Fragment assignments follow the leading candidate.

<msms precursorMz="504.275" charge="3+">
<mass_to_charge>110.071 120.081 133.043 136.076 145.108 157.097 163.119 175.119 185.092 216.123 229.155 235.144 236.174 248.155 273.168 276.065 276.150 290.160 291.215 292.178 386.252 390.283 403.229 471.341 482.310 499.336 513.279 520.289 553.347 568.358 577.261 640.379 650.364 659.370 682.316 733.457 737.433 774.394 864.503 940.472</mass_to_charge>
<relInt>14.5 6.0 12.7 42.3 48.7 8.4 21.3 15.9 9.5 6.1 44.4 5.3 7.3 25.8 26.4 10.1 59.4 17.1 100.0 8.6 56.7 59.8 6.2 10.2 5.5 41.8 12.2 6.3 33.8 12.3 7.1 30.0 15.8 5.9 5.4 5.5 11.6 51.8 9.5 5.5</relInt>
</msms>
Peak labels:
- 291.22: y1
- 390.28: y2
- 386.25: b2
- 774.39: b5
- 145.11: tag ion
- 136.08: imm(Y)
- 499.34: b3
- 553.35: y3
- 640.38: y4
- 273.17: b1
- 133.04: imm(C(cam))
- 737.43: y5
- 471.34: a3
- 276.07: internal C[+57.0215]D
- 185.09: internal PS
- 157.10: internal PS-CO
- 659.37: b4
- 940.47: b7-H2O
- 482.31: b3-NH3
Rank 1: [+144.1021]-QLIC[+57.0215]DPSYVK[+144.1021]
Match confidence: 0.99
Monoisotopic mass: 1509.8105 Da
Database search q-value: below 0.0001
Source protein: Rab GDP dissociation inhibitor beta (Gdi2, Q61598)
Species: Mus musculus
Observed mass: 1509.803 Da
Stretches of unproven order: none

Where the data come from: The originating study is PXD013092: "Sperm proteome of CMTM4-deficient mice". Species: Mus musculus. Sample details: material: sperm; itraq mix: Cmtm4 knockout and wild type. Proteins were cut into peptides with trypsin. MS used: Q Exactive.